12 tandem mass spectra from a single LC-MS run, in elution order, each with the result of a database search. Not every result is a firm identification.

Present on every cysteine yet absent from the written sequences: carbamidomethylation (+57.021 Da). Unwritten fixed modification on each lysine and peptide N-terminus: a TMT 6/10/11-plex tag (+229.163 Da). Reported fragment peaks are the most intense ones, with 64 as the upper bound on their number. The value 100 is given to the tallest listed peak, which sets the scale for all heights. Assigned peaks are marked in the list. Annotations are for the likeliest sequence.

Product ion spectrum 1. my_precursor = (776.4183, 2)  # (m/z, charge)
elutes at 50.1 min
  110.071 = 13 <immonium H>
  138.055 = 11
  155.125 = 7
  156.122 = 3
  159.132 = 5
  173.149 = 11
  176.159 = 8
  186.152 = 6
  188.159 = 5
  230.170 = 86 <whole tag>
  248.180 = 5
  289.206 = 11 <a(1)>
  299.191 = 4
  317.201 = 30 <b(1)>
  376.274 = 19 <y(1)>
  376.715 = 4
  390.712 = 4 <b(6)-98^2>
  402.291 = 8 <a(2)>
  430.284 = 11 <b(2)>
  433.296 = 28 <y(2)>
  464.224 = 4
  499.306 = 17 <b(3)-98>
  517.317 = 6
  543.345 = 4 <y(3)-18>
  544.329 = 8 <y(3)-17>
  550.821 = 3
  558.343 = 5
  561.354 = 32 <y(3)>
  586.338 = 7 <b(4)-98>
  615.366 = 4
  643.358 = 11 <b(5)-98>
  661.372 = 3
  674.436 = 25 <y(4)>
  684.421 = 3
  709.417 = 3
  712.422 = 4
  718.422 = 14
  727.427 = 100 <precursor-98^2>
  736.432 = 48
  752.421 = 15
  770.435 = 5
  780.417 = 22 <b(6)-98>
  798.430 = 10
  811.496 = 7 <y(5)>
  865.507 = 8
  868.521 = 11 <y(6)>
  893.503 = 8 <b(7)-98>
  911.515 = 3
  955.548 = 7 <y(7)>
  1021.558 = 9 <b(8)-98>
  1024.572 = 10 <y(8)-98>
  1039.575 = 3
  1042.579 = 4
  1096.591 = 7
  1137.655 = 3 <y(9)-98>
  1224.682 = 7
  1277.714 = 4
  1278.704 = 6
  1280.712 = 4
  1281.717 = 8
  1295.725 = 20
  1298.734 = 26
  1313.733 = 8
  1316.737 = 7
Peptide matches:
1. SLS[Phospho]SGHLQGK 75%
2. SLSS[Phospho]GHLQGK 25%
Too few site-determining ions to place the modification firmly.

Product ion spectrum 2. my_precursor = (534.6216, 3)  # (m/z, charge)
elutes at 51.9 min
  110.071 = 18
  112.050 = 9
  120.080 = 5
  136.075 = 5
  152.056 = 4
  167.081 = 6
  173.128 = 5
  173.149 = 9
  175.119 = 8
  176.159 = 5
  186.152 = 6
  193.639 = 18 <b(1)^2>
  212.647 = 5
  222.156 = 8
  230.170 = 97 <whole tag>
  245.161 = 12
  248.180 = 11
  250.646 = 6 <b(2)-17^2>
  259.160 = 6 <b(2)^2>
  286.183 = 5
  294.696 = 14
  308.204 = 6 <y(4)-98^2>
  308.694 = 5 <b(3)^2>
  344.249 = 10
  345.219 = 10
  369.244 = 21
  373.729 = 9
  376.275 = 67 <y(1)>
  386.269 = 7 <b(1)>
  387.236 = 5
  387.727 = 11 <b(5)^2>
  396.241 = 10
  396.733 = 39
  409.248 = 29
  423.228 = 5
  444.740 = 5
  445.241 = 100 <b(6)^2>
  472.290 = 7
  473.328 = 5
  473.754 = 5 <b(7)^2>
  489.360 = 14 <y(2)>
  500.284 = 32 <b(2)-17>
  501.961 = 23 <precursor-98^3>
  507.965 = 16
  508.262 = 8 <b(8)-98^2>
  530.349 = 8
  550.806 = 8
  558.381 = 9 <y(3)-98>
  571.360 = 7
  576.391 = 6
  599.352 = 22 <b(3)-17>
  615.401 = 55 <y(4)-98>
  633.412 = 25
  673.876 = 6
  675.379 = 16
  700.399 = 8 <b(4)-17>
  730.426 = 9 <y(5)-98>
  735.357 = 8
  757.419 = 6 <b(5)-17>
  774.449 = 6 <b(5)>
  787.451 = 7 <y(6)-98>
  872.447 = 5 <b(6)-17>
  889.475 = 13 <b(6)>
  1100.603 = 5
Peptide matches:
1. RMVTGN[Deamidated]GS[Phospho]LK 90%
Modifications: deamidation on N6 and phosphorylation on S8; Formula: C59[13C]8H119N16[15N]2O22PS; Bond coverage: 8 of 9; Residues the ladder does not order: T4-G5

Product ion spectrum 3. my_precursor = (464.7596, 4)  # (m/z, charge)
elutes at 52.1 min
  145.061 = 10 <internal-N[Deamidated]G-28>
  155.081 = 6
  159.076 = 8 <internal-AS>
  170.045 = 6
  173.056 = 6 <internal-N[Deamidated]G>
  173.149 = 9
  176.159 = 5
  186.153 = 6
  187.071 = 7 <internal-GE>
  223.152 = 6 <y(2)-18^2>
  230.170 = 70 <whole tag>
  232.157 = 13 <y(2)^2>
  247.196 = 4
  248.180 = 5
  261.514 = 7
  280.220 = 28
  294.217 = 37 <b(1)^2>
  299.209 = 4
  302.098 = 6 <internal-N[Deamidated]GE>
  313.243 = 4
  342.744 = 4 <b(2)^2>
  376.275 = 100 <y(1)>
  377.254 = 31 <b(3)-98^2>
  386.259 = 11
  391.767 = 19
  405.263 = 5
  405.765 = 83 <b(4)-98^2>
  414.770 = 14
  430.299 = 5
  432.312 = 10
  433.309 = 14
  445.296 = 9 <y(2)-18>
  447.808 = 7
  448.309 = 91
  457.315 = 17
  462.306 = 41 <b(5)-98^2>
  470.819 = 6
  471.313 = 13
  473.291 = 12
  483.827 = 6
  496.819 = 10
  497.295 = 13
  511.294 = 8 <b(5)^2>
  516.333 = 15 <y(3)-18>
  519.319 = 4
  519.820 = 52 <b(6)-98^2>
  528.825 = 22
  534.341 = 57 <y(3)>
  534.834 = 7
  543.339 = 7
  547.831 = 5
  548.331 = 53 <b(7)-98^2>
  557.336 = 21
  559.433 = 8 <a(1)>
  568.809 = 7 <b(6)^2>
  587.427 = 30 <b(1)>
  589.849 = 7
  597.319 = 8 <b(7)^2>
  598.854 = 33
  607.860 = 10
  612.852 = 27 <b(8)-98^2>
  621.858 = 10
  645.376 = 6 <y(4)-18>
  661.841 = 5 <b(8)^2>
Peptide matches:
1. KPS[Phospho]GLN[Deamidated]GEASK 90%
Modifications: phosphorylation on S3 and deamidation on N6; Formula: C69[13C]12H138N16[15N]3O27P; Bond coverage: 8 of 10; Residues the ladder does not order: S3-L5

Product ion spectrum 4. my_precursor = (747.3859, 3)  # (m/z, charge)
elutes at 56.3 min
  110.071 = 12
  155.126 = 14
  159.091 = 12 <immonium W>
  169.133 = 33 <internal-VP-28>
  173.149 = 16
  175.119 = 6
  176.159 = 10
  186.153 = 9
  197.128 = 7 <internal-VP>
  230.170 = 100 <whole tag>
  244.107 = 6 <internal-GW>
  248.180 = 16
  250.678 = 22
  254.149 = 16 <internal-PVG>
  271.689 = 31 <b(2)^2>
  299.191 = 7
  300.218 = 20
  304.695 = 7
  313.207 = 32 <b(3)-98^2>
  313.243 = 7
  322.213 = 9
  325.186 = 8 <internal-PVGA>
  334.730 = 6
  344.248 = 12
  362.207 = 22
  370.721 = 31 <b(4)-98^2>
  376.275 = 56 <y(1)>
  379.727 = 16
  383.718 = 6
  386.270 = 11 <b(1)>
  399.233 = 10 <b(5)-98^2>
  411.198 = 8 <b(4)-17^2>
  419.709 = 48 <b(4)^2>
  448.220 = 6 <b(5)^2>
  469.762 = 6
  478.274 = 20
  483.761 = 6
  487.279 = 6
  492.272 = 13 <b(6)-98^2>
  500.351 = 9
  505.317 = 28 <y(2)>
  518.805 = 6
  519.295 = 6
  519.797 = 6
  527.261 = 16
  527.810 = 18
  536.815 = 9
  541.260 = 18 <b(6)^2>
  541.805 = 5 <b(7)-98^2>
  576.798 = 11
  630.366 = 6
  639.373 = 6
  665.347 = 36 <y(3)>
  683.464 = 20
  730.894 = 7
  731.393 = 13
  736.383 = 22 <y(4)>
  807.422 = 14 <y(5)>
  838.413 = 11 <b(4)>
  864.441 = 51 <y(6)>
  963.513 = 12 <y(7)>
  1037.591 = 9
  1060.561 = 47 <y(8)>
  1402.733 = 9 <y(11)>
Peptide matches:
1. RRT[Phospho]N[Deamidated]GWVPVGAACEK 90%
Modifications: phosphorylation on T3 and deamidation on N4; Formula: C88[13C]8H157N26[15N]2O29PS; Bond coverage: 13 of 14; Residues the ladder does not order: T3-N4

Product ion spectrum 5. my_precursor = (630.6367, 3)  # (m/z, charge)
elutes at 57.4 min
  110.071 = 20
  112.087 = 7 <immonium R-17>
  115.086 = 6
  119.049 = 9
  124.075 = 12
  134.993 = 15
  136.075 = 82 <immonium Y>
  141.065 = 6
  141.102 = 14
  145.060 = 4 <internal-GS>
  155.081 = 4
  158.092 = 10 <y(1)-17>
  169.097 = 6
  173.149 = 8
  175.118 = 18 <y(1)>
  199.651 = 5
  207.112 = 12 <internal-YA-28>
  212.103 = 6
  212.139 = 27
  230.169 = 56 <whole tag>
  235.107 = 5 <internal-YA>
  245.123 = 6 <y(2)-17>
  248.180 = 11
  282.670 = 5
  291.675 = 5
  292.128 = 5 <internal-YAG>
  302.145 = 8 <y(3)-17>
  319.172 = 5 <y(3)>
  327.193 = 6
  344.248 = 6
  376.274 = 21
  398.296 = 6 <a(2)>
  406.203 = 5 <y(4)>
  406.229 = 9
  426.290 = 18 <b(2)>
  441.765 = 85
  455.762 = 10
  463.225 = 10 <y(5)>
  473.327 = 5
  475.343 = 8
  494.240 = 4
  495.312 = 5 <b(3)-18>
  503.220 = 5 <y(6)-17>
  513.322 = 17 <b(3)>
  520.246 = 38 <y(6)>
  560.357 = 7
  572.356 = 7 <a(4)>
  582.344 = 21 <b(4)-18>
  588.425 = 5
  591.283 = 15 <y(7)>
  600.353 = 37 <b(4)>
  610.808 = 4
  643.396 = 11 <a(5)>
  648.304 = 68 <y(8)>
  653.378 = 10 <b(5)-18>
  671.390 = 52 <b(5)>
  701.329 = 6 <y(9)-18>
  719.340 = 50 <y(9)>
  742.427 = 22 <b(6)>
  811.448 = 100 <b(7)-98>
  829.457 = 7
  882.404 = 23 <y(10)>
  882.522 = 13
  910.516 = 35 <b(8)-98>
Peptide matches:
1. PVSSAAS[Phospho]VYAGAGGSGSR 99%
Modifications: phosphorylation on S7; Formula: C73[13C]4H126N22[15N]O30P; Bond coverage: 14 of 17; Residues the ladder does not order: P1-V2, S7-V8, G16-S17

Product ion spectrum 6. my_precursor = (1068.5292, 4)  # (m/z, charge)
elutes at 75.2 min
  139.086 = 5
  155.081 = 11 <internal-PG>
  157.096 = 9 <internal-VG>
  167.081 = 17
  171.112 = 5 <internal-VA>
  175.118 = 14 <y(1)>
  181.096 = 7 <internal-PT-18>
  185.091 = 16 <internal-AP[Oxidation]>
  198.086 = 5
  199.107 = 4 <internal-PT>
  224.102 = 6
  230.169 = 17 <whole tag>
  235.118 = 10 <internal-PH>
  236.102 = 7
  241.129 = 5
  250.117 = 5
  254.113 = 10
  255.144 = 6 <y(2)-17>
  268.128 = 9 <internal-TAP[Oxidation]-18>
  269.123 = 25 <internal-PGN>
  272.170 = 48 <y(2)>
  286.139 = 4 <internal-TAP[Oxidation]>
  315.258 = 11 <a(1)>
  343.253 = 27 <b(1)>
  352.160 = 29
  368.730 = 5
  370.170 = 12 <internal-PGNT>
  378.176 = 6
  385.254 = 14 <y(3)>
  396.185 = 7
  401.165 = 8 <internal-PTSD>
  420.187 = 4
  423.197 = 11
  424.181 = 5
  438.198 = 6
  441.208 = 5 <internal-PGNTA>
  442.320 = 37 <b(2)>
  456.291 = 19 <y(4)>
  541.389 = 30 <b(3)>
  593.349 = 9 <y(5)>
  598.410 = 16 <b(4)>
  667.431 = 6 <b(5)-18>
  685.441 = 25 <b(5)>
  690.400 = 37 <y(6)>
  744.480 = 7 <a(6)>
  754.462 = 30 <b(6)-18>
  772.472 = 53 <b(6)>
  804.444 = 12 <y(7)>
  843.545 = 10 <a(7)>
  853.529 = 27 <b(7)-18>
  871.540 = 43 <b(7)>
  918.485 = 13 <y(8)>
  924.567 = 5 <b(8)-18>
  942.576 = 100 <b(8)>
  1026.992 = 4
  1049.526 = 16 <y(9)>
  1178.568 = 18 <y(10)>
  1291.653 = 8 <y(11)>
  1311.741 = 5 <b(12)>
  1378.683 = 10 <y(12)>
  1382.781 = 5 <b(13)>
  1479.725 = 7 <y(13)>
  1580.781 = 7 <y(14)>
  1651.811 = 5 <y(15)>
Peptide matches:
1. IVVGSSVAPGNTAP[Oxidation]S[Phospho]PSSPTSPTSDATTSLEMNNPHAIPR at M+1 25%
2. IVVGSSVAPGNTAPS[Phospho]PSSP[Oxidation]TSPTSDATTSLEMNNPHAIPR at M+1 25%
3. IVVGSSVAPGNTAPS[Phospho]P[Oxidation]SSPTSPTSDATTSLEMNNPHAIPR at M+1 25%
4. IVVGSSVAPGNTAPS[Phospho]PSSPTSP[Oxidation]TSDATTSLEMNNPHAIPR at M+1 25%
Too few site-determining ions to place the modification firmly.

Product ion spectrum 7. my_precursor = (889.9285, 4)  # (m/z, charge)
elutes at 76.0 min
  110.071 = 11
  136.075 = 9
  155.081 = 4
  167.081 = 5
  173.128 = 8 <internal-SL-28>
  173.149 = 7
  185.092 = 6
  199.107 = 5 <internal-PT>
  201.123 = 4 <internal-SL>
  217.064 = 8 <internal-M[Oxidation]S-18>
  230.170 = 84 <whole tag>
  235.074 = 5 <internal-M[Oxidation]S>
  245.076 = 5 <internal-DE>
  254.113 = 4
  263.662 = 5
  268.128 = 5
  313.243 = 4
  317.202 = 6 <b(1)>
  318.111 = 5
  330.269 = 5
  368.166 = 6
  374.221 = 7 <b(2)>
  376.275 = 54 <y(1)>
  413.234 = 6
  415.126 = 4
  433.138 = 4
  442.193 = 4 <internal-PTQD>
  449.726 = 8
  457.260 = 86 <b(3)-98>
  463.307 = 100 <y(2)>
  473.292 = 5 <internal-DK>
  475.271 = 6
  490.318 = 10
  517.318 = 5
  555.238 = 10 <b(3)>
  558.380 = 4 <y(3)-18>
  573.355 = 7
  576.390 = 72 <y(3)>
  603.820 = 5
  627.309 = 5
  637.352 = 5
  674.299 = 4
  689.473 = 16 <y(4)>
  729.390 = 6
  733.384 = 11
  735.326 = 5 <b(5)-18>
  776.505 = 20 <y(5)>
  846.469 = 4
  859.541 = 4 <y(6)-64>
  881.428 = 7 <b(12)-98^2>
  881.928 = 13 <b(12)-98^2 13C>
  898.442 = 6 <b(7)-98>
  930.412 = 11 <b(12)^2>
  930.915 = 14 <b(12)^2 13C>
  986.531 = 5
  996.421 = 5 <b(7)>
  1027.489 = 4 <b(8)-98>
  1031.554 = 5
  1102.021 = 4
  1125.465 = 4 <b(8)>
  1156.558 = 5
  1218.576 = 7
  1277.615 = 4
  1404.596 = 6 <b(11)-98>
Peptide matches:
1. SGT[Phospho]PTQDEMMDKPTSSSVDTM[Oxidation]SLLSK 85%
2. other 15%
Modifications: phosphorylation on T3 and oxidation on M21; Formula: C136[13C]12H250N32[15N]3O56PS3; Bond coverage: 11 of 25; Residues the ladder does not order: P4-D7, M9-K12, P13-M21

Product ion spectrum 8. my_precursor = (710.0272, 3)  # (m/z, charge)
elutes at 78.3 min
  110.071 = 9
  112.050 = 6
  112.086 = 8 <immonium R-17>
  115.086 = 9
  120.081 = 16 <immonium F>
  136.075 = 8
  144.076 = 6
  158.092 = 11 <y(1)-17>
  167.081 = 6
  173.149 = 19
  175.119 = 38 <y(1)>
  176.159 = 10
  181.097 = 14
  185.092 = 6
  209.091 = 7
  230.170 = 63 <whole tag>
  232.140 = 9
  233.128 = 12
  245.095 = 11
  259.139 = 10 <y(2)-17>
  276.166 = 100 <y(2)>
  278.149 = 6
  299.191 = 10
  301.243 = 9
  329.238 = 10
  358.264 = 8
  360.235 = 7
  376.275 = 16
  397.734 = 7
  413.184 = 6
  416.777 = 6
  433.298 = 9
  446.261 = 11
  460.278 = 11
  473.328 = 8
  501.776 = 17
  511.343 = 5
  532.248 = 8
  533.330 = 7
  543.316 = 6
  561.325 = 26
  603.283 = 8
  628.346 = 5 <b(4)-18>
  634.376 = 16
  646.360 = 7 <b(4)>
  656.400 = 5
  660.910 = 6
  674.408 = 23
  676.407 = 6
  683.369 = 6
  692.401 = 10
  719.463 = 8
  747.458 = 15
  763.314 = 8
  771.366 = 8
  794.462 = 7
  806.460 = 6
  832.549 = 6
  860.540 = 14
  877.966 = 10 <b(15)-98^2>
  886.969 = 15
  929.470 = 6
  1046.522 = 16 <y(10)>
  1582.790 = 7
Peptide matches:
1. SLESLS[Phospho]RPPSLGFGDTR 60%
2. S[Phospho]LESLSRPPSLGFGDTR 15%
3. other 25%
Too few site-determining ions to place the modification firmly.

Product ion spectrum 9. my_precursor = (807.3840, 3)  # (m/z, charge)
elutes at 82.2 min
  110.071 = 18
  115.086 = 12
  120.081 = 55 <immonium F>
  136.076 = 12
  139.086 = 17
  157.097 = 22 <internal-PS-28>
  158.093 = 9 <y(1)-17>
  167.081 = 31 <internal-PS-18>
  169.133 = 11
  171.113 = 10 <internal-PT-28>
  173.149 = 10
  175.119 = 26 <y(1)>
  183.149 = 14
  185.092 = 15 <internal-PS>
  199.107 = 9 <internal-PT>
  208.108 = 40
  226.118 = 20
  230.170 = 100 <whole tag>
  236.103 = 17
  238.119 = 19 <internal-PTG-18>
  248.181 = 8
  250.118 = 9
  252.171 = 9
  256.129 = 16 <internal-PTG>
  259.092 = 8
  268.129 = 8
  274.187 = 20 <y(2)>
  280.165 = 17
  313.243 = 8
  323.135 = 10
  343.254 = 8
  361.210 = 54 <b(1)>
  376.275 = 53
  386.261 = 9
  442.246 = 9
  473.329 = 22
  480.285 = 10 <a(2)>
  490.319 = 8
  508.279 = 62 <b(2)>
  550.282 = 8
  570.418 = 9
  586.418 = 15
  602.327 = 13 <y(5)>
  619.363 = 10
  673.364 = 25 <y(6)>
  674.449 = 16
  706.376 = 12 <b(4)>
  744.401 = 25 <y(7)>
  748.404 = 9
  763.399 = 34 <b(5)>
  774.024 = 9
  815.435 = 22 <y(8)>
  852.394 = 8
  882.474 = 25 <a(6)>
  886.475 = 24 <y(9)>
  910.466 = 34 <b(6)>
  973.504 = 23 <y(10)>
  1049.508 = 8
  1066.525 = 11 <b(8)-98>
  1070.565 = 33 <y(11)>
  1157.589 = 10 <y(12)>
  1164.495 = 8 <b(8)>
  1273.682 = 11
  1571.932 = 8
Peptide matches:
1. MFPTGFSS[Phospho]PSPSAAAAAQEVR at M+2 70%
2. MFPTGFS[Phospho]SPSPSAAAAAQEVR at M+2 30%
Too few site-determining ions to place the modification firmly.

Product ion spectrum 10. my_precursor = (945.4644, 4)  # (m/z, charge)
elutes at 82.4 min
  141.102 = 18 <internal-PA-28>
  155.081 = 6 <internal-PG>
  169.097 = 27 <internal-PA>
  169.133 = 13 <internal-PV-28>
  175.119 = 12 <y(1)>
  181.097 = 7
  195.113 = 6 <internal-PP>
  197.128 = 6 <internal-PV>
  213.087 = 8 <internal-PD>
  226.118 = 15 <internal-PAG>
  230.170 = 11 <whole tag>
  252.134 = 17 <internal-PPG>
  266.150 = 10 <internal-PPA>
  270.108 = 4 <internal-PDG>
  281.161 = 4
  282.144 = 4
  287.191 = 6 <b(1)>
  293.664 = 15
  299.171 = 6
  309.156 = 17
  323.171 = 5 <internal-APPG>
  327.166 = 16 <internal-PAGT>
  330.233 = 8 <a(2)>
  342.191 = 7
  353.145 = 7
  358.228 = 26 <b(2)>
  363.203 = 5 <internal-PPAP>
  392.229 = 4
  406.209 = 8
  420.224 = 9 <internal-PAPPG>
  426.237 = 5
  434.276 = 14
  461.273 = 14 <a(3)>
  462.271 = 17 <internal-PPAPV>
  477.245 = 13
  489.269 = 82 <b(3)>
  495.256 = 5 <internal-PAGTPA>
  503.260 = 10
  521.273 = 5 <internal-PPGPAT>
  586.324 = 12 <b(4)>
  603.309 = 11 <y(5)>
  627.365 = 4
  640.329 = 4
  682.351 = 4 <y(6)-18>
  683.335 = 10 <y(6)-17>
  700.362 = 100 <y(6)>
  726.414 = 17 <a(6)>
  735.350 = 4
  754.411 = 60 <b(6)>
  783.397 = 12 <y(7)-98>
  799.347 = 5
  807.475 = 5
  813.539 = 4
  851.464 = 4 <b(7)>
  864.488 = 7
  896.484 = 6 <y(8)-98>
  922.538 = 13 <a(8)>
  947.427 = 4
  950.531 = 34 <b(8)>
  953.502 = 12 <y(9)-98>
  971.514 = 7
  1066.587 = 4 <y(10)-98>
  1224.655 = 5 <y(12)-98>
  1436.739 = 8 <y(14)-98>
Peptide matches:
1. GAMPPAPVPAGTPAPPGPATMM[Oxidation]PDGTLGLT[Phospho]PPTTER at M+2 50%
2. GAMPPAPVPAGTPAPPGPATM[Oxidation]MPDGTLGLT[Phospho]PPTTER at M+2 40%
Too few site-determining ions to place the modification firmly.

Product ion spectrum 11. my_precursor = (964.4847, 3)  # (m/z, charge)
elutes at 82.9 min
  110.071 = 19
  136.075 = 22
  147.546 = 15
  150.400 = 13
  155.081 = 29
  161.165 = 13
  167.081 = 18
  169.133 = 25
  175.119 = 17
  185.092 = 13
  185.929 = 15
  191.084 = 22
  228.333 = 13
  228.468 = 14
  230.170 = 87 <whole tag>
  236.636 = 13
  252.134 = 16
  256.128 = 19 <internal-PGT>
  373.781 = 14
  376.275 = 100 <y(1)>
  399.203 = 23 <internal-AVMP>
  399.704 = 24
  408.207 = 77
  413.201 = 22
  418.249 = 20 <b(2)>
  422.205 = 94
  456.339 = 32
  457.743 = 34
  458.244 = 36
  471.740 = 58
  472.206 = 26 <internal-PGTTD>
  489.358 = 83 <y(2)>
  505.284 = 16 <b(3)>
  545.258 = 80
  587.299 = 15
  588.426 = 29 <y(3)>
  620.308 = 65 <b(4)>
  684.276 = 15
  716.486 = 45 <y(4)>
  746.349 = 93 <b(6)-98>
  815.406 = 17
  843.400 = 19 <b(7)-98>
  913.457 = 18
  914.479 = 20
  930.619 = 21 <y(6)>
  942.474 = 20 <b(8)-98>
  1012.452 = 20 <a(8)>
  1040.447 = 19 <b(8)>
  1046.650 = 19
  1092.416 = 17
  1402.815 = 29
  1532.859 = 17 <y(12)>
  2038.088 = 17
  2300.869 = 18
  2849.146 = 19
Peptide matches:
1. STSDGS[Phospho]PVM[Oxidation]AVMPGTTDTIQVLK at M+2 90%
2. STSDGS[Phospho]PVMAVM[Oxidation]PGTTDTIQVLK at M+2 10%
Too few site-determining ions to place the modification firmly.
Modifications: phosphorylation on S6 and oxidation on M9; Formula: C114[13C]8H208N27[15N]2O44PS2; Bond coverage: 10 of 22; Residues the ladder does not order: S1-T2, G5-V8, M9-V11, M12-D17, T18-I19

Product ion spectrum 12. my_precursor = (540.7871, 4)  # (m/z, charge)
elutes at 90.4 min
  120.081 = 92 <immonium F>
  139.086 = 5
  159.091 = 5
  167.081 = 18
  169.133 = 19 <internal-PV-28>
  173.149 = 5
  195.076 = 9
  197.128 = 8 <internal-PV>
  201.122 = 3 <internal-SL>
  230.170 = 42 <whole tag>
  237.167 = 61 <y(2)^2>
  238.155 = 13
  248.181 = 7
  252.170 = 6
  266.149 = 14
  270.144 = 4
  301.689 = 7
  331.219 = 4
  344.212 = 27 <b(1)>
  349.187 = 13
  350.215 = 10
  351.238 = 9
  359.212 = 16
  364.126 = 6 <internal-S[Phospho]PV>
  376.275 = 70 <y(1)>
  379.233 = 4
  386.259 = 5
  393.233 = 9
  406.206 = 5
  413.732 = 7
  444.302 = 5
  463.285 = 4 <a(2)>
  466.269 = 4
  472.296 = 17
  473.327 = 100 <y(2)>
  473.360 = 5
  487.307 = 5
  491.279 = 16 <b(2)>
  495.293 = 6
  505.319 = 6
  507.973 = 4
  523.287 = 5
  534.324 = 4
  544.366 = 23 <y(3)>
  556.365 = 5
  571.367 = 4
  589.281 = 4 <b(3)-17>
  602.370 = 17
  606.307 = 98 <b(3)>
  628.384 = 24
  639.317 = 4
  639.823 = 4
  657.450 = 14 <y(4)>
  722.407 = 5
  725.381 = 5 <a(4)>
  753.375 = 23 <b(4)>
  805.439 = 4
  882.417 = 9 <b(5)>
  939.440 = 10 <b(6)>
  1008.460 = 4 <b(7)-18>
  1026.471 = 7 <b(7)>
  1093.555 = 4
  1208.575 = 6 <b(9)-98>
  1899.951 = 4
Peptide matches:
1. NFDFEGSLS[Phospho]PVIAPK at M+1 95%
Modifications: phosphorylation on S9; Formula: C91[13C]8H154N19[15N]2O30P; Bond coverage: 11 of 14; Residues the ladder does not order: L8-V11

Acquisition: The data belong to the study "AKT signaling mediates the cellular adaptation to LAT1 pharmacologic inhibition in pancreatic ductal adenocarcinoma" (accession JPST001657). The sample under study is from Homo sapiens. The study asks how pancreatic cancer cells adapt to pharmacologic inhibition of the amino acid transporter LAT1. MIA PaCa-2 cells were treated with the LAT1 inhibitor JPH203, and a second experiment combined it with the AKT inhibitor MK-2206. Each experiment is one TMT-multiplexed set: the phosphoproteomics set was enriched by IMAC and run as several fractions, and the combination set was run as two runs. Digestion was done with trypsin. Measurements were performed with Q Exactive as the instrument.